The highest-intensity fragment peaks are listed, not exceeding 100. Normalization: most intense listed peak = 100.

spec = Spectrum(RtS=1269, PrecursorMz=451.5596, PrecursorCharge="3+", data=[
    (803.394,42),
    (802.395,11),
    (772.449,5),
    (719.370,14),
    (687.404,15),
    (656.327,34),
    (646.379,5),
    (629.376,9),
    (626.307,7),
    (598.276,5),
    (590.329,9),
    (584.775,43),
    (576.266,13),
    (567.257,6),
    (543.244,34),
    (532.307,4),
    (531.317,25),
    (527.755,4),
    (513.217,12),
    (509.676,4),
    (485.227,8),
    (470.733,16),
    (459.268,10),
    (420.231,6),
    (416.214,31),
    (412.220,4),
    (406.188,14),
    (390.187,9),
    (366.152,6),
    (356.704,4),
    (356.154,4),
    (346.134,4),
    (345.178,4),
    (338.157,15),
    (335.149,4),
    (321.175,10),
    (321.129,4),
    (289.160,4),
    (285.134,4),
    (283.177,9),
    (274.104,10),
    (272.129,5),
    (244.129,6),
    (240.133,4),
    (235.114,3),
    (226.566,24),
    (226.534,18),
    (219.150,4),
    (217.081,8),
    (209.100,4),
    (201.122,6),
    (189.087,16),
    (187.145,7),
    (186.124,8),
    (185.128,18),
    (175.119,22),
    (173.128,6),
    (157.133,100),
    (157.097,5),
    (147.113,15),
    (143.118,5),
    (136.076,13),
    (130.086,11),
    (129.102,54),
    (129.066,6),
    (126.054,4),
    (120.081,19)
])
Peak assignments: [(175.119, "y1 +R"), (335.149, "y2 +C(cam)"), (406.188, "y3 +A"), (543.244, "y4 +H"), (272.129, "y4^2"), (656.327, "y5 +I"), (803.394, "y6 +F"), (470.733, "y7^2 +H"), (527.755, "y8^2 +N"), (584.775, "y10^2 +GG"), (390.187, "y10^3"), (185.128, "b2 +AI"), (576.266, "y10-NH3^2"), (157.133, "a2"), (285.134, "internal HF"), (366.152, "internal GGNH"), (120.081, "imm F")]
Potential peptides:
#1 AIGGNHFIHAC(cam)R - 99%
Chemical formula: C58H89N21O15S
Monoisotopic mass: 1351.6568 Da
Observed mass: 1351.657 Da
Specificity: one end was not made by the enzyme
Residues whose order the peaks leave open: A1-I2

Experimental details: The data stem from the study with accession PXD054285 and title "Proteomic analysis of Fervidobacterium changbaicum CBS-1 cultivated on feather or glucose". Source organism: Fervidobacterium changbaicum. The sample: strain: CBS-1; genome: CP026721. The digesting enzyme was trypsin. Run on Orbitrap Exploris 480.